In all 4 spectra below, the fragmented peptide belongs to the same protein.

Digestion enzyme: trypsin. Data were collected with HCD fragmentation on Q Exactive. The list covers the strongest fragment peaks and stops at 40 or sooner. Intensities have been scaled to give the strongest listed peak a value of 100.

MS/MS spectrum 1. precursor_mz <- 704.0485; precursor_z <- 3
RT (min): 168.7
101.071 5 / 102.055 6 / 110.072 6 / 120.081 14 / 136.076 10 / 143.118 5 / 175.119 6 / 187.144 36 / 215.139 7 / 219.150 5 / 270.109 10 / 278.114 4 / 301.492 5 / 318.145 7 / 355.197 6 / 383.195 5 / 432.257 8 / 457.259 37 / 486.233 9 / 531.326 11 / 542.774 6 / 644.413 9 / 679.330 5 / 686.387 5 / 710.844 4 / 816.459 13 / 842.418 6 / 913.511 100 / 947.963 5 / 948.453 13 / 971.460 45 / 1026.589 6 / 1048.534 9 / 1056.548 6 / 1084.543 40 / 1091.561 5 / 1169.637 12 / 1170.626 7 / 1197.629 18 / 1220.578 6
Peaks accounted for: 175.12 -> y1 | 432.26 -> y4 | 531.33 -> y5 | 644.41 -> y6 | 816.46 -> y8 | 913.51 -> y9 | 457.26 -> y9(2+) | 1026.59 -> y10 | 842.42 -> b7 | 971.46 -> b8 | 486.23 -> b8(2+) | 1084.54 -> b9 | 542.77 -> b9(2+) | 1197.63 -> b10 | 355.20 -> b6-18(2+) | 1056.55 -> a9 | 1169.64 -> a10 | 270.11 -> int. PGD | 383.20 -> int. IPGD | 102.06 -> imm. E
Proposed sequence: WRPISSDEIIPGDIVSIGR (confident, 99%)

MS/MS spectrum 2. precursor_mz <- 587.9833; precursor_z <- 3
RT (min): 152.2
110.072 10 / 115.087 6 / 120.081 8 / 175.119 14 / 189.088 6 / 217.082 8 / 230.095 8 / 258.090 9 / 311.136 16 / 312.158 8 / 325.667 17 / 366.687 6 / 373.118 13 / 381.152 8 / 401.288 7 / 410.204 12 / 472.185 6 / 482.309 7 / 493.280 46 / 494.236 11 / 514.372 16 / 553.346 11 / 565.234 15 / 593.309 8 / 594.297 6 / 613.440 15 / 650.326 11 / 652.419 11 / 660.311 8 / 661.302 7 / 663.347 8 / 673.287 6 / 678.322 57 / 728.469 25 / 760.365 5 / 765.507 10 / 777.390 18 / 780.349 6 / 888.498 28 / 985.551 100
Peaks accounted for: 175.12 -> y1 | 401.29 -> y3 | 514.37 -> y4 | 613.44 -> y5 | 728.47 -> y6 | 888.50 -> y7 | 985.55 -> y8 | 493.28 -> y8(2+) | 565.23 -> b5 | 678.32 -> b6 | 777.39 -> b7 | 660.31 -> b6-18 | 661.30 -> b6-17 | 760.37 -> b7-17 | 650.33 -> a6 | 230.10 -> int. PC[+57.0215]-28 | 258.09 -> int. PC[+57.0215] | 373.12 -> int. PC[+57.0215]D | 381.15 -> int. HEN | 472.19 -> int. VPC[+57.0215]D | 494.24 -> int. HENL | 110.07 -> imm. H
Proposed sequence: SPHENLVPC[+57.0215]DVLLLR (confident, 99%)

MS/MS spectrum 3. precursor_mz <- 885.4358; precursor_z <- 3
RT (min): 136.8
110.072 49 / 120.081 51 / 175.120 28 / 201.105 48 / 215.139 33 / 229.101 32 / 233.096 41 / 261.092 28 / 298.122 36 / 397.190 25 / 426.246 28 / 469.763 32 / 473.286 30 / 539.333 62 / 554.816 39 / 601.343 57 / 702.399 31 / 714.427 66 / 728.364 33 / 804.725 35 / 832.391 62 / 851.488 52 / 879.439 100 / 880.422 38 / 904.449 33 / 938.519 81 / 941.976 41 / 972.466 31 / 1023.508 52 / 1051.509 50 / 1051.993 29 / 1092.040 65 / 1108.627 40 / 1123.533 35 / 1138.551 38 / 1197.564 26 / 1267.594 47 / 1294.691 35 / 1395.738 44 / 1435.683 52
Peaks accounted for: 175.12 -> y1 | 473.29 -> y4 | 601.34 -> y5 | 714.43 -> y6 | 851.49 -> y7 | 426.25 -> y7(2+) | 938.52 -> y8 | 469.76 -> y8(2+) | 1108.63 -> y10 | 554.82 -> y10(2+) | 1294.69 -> y12 | 1395.74 -> y13 | 941.98 -> y17(2+) | 1023.51 -> y18(2+) | 1092.04 -> y19(2+) | 215.14 -> a2 | 879.44 -> precursor-18(3+) | 110.07 -> imm. H
Proposed sequence: ELTQHYDLC[+57.0215]VTGEGLSHLQALNR (confident, 99%)

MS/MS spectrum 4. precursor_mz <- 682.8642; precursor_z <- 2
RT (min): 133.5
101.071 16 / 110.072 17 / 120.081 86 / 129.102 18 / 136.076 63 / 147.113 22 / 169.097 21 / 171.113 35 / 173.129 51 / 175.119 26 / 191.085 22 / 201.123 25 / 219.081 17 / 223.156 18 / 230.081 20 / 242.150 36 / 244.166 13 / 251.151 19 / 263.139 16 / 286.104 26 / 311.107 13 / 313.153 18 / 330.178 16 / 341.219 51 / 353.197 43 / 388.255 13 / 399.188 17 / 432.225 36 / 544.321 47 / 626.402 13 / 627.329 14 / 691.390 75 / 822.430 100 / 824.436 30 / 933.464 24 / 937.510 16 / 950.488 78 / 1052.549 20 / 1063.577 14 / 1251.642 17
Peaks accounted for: 147.11 -> y1 | 388.26 -> y4 | 824.44 -> y7 | 1052.55 -> y9 | 1251.64 -> y12 | 171.11 -> b2 | 242.15 -> b3 | 129.10 -> y1-18 | 136.08 -> imm. Y
Proposed sequence: IGAADLC[+57.0215]YIAAVK (confident, 99%)

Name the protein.
Endoplasmic reticulum transmembrane helix translocase (ATP13A1, A0A8V0XGA8, Gallus gallus).

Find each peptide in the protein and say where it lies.
WRPISSDEIIPGDIVSIGR (352-370), SPHENLVPCDVLLLR (371-385), IGAADLCYIAAVK (685-697), ELTQHYDLCVTGEGLSHLQALNR (845-867).

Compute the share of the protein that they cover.
They cover 70 of 1259 residues (6%).